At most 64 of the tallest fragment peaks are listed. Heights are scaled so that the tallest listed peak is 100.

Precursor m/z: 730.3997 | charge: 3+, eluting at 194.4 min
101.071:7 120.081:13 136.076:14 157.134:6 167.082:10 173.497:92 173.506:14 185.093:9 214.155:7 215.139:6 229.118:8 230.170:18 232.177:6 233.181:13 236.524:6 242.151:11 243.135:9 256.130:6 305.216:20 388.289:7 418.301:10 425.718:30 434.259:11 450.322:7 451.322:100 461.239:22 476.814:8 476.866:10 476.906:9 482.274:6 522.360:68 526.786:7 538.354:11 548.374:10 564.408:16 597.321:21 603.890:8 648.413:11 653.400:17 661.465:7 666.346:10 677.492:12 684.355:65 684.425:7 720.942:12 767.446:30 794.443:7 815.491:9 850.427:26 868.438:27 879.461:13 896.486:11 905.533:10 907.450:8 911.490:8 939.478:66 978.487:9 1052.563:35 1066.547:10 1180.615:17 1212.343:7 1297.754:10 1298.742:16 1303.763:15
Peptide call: (+304.21)-EYSPSALQLENMAK(+304.21), 99%
Formula: C84[13C]14H159N19[15N]4O30S; Precursor mass error: +3.5 ppm; Matched intensity: 56%; Backbone bonds with an ion: 12 of 13; From protein: FYVE and coiled-coil domain-containing protein 1 (Fyco1, Q8VDC1); Position in protein: 327-340; Taxon: Mus musculus; Precursor neutral mass: 2188.177 Da; Residues whose order the peaks leave open: P4-S5
Peaks accounted for: 451.322 (y1 +K(+304.21)) | 522.360 (y2 +A) | 653.400 (y3 +M) | 767.446 (y4 +N) | 896.486 (y5 +E) | 434.259 (b1 +(+304.21)-E) | 597.321 (b2 +Y) | 684.355 (b3 +S) | 868.438 (b5 +PS) | 939.478 (b6 +A) | 1052.563 (b7 +L) | 1180.615 (b8 +Q) | 879.461 (y5-NH3) | 666.346 (b3-H2O) | 850.427 (b5-H2O) | 167.082 (internal-SP-H2O) | 185.093 (internal-SP) | 214.155 (internal-LQ-CO) | 215.139 (internal-LE-CO) | 242.151 (internal-LQ) | 243.135 (internal-LE) | 256.130 (internal-PSA) | 101.071 (Q immonium) | 136.076 (Y immonium) | 305.216 (tag ion)

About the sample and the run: The sample derives from Mus musculus. The proteins had been digested by trypsin. Peptides were fragmented with HCD and the spectra were recorded on Orbitrap Fusion.